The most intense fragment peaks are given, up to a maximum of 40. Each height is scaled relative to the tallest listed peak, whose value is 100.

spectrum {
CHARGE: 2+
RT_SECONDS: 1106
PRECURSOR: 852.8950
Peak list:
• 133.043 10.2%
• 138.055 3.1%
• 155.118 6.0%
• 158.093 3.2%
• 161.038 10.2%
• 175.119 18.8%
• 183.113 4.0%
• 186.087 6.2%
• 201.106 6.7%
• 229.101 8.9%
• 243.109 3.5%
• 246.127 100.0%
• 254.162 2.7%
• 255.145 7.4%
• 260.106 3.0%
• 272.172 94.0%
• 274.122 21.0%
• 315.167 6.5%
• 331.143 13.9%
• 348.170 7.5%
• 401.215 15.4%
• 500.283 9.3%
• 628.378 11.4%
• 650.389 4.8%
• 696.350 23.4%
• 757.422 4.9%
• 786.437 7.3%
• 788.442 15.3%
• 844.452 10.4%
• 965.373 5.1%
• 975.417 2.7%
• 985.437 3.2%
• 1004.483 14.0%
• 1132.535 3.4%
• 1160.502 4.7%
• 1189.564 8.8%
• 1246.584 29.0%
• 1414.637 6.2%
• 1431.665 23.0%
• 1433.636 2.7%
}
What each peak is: a2 (246.127); y2 (272.172); y11 (1246.584); y13 (1431.665); b2 (274.122); y1 (175.119); y3 (401.215); y8 (1004.483); b3 (331.143); y5 (628.378); y7 (844.452); a1 (133.043); y4 (500.283); y10 (1189.564); y2-NH3 (255.145); int GQ (186.087); y13-NH3 (1414.637); y6 (757.422); int GQG (243.109); y9 (1132.535); y1-NH3 (158.093); y2-H2O (254.162)
Best candidate: C(cam)IGQGGQC(cam)SEKVEPR
Est. probability: 0.99
Error: +2.1 ppm
Intensity explained: 77%
Bond coverage: 13 of 14
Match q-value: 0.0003
Species: Equus caballus
Precursor neutral mass: 1703.775 Da
Residues whose order the peaks leave open: C1-I2

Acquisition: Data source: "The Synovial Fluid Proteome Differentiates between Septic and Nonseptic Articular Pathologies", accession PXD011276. Sample source (organism): Equus caballus. Sample details: material: synovial fluid; health: healthy; collection: post mortem, abattoir; extract: ProteoMiner low-abundance protein enrichment, on-bead tryptic digest. The protease used was trypsin. Spectra from Q Exactive.